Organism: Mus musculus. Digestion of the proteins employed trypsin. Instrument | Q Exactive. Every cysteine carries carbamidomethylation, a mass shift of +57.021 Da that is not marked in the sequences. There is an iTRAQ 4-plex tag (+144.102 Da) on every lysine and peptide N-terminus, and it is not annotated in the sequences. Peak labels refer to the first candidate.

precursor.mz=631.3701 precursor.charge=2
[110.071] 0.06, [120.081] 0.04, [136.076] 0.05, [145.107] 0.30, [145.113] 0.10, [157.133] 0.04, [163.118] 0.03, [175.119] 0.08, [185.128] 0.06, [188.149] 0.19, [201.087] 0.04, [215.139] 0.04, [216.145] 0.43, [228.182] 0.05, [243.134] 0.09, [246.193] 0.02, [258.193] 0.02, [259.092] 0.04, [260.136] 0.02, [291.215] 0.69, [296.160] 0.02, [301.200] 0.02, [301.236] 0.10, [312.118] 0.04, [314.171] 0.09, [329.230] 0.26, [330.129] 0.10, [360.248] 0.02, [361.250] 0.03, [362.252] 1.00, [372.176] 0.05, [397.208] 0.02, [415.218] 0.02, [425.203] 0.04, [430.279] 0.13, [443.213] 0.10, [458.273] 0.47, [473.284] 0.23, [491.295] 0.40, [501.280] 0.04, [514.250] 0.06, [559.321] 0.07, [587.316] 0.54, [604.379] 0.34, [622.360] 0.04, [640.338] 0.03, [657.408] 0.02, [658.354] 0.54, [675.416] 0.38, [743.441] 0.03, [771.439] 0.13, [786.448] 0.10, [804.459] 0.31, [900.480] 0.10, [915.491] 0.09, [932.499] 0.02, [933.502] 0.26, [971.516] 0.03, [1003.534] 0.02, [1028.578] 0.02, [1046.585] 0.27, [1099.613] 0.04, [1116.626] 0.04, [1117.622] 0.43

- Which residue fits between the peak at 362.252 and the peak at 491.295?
  That is a gap of 129.043, so it matches glutamate (E) (residue mass 129.043).

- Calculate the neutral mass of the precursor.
  Subtract 1.00728 from the m/z and multiply the result by 2: 1260.726 Da.

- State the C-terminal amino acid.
  The residue is lysine (K).

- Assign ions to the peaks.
  y1 (291.215), y2 (362.252), y3 (491.295), y4 (604.379), y5 (675.416), y6 (804.459), y7 (933.502), y8 (1046.585), b1 (216.145), b2 (329.230), b3 (458.273), b4 (587.316), b5 (658.354), b6 (771.439), b7 (900.480), b8 (971.516), y3-H2O (473.284), y5-H2O (657.408), y6-H2O (786.448), y7-H2O (915.491), y8-H2O (1028.578), b5-H2O (640.338), a1 (188.149), a2 (301.236), a3 (430.279), a4 (559.321), a6 (743.441), prec-H2O++ (622.360), int(AL-CO) (157.133), int(AL) (185.128), int(EA) (201.087), int(LE-CO) (215.139), int(LE) (243.134), int(EE) (259.092), int(EAL-H2O) (296.160), int(EEA-H2O) (312.118), int(EAL) (314.171), int(EEA) (330.129), int(LEE) (372.176), int(LEEA) (443.213)

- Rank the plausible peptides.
  * ALEEALEAK: high

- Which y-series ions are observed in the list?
  y1, y2, y3, y4, y5, y6, y7 and y8.

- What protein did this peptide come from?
  Myosin-10 (Myh10, Q61879), residues 1491 to 1499 (not unique: other genes encoding it, 1).

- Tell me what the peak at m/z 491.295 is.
  The annotation at m/z 491.295 is y3, which stands for the last 3 residues (EAK), charge 1+.

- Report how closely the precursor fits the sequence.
  The theoretical value, m/z 631.3657, yields a relative error of +6.9 ppm.